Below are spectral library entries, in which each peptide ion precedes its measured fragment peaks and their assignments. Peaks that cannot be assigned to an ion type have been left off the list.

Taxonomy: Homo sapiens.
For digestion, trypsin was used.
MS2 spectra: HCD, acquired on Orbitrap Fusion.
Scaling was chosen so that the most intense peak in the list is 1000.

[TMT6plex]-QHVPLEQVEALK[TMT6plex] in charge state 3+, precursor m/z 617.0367
183.149, 279 = int PL-CO
211.143, 204 = int PL
230.170, 1000 = whole tag
248.148, 101 = b2++
297.680, 201 = b3++
340.186, 131 = int PLE
346.209, 117 = b4++
358.227, 234 = b1
371.193, 40 = int LEQ
376.275, 770 = y1
402.751, 96 = b5++
467.275, 250 = b6++
489.359, 349 = y2
495.286, 787 = b2
531.301, 167 = b7++
543.372, 63 = y3-NH3
560.397, 330 = y3
566.360, 168 = a3
594.354, 812 = b3
671.430, 52 = y4-H2O
689.440, 549 = y4
788.512, 189 = y5
804.502, 41 = b5
899.550, 72 = y6-NH3
916.565, 73 = y6
933.534, 82 = b6
1045.614, 40 = y7
Match probability: 99%

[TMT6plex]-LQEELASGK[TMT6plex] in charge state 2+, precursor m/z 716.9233
230.170, 1000 = whole tag
315.258, 166 = a1
343.253, 259 = b1
376.275, 299 = y1
433.297, 147 = y2
443.318, 39 = a2
471.312, 150 = b2
520.328, 212 = y3
572.360, 74 = a3
591.365, 193 = y4
600.354, 148 = b3
701.401, 83 = a4
704.449, 141 = y5
707.917, 34 = p-H2O++
708.414, 65 = p-NH3++
729.394, 275 = b4
814.487, 57 = a5
833.491, 108 = y6
842.481, 177 = b5
913.517, 144 = b6
962.532, 115 = y7
1000.547, 69 = b7
1072.582, 38 = y8-H2O
1073.569, 73 = y8-NH3
1090.590, 137 = y8
Match probability: 99%

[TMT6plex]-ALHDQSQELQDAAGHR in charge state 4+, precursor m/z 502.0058
156.592, 118 = y2++
158.093, 149 = y1-NH3
167.092, 98 = int GH-CO
175.119, 810 = y1
195.087, 107 = int GH
216.097, 136 = int QS
230.169, 464 = whole tag
244.093, 174 = int DQ
276.179, 236 = b3++
295.152, 142 = y2-NH3
301.206, 184 = b1
333.692, 302 = b4++
352.173, 162 = y3-NH3
369.203, 433 = y3
397.719, 629 = b5++
414.293, 282 = b2
432.231, 529 = b6-H2O++
440.238, 716 = y4
441.238, 782 = b6++
496.258, 541 = b7-H2O++
505.266, 823 = b7++
511.272, 748 = y5
523.357, 191 = a3
551.353, 214 = b3
561.274, 301 = b8-NH3++
569.786, 1000 = b8++
626.300, 652 = y6
666.373, 369 = b4
737.334, 254 = y7-NH3
754.355, 259 = y7
794.434, 228 = b5
881.467, 150 = b6
Match probability: 99%

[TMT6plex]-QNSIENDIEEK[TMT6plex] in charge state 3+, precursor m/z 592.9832
184.071, 44 = int NS-H2O
201.124, 74 = int SI
202.082, 73 = int NS
230.077, 130 = int ND
230.170, 489 = whole tag
330.230, 51 = a1
358.228, 157 = b1
376.275, 578 = y1
472.272, 298 = b2
487.306, 102 = y2-H2O
505.316, 586 = y2
531.307, 159 = a3
541.290, 147 = b3-H2O
559.302, 738 = b3
616.352, 214 = y3-H2O
634.359, 1000 = y3
644.392, 171 = a4
654.376, 51 = b4-H2O
655.365, 48 = b4-NH3
672.385, 453 = b4
747.442, 89 = y4
773.435, 47 = a5
801.422, 258 = b5
915.469, 53 = b6
1013.474, 92 = b7-NH3
1030.494, 589 = b7
Match probability: 99%

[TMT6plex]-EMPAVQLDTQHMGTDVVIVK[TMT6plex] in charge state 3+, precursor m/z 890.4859
217.082, 84 = int DT
228.133, 82 = int VQ
230.170, 1000 = whole tag
269.104, 132 = int HM
331.216, 116 = a1
357.176, 111 = int QLD
359.211, 451 = b1
367.170, 91 = int TQH
373.168, 97 = int GTDV
376.274, 870 = y1
396.223, 76 = int PAVQ
462.257, 142 = a2
472.236, 87 = b2-H2O
475.343, 668 = y2
490.252, 586 = b2
588.426, 561 = y3
658.342, 694 = b4
664.388, 121 = y10++
687.494, 377 = y4
729.416, 183 = a5
740.371, 155 = b11++
757.410, 738 = b5
786.569, 276 = y5
834.409, 77 = b13++
885.468, 574 = b6
901.598, 186 = y6
942.445, 160 = b15++
942.944, 204 = b15++ isotope
998.551, 179 = b7
1002.642, 124 = y7
1059.659, 506 = y8
1113.578, 376 = b8
1190.699, 330 = y9
1196.610, 88 = b9-H2O
1214.629, 185 = b9
1324.665, 119 = b10-H2O
1327.751, 129 = y10
1342.682, 356 = b10
Match probability: 99%